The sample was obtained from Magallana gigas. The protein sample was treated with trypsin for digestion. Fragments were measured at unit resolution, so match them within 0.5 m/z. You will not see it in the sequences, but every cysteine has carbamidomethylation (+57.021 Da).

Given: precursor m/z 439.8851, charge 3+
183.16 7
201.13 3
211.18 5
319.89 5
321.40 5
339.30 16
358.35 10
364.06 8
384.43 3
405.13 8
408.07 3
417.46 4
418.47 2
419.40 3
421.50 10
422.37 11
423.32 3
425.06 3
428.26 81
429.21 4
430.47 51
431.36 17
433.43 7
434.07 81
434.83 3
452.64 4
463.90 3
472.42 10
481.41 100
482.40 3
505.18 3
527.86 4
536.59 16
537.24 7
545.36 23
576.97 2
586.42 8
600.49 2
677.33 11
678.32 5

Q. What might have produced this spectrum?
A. EVQGHESEKFK, probability 0.99

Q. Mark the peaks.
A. {"481.41": "y8++", "434.07": "precursor-H2O+++", "545.36": "y9++", "339.30": "b3-H2O", "422.37": "y3", "472.42": "y8-H2O++", "586.42": "b10++", "405.13": "y3-NH3", "211.18": "b2-H2O", "319.89": "y5++", "201.13": "a2", "423.32": "y3 iso1"}

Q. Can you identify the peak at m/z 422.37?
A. The peak at m/z 422.37 is y3: the last 3 residues (KFK), charge 1+.

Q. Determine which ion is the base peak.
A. That peak, m/z 481.41, is y8++: the last 8 residues (GHESEKFK), charge 2+.

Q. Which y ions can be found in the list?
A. y3, y5, y8 and y9.

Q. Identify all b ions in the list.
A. b10.